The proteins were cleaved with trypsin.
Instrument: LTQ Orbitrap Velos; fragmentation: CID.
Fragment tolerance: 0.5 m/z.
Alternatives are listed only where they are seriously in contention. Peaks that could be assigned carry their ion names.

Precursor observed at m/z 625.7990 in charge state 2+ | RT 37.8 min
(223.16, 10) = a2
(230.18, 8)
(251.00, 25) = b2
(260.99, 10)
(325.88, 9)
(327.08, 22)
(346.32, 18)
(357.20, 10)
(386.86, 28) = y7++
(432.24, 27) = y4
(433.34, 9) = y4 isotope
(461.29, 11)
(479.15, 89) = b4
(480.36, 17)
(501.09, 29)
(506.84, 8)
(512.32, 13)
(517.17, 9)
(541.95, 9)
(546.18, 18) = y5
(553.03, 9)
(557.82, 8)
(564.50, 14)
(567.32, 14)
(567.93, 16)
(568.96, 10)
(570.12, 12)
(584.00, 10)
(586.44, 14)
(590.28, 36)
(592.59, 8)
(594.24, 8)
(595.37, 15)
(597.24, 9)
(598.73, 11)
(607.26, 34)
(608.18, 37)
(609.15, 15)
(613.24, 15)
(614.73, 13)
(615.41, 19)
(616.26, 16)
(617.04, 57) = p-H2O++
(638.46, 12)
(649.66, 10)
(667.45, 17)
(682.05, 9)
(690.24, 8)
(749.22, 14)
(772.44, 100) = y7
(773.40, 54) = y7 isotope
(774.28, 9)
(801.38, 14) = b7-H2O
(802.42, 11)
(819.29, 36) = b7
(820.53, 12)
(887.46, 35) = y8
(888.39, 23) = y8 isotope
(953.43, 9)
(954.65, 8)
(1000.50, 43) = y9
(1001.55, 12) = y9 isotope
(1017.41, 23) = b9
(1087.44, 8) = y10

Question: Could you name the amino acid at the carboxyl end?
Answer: It is serine (S).

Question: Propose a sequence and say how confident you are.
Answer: YSLDPENPTKS
Match confidence: 0.99

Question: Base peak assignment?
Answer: The m/z 772.44 peak is y7, meaning the last 7 residues (PENPTKS), charge 1+.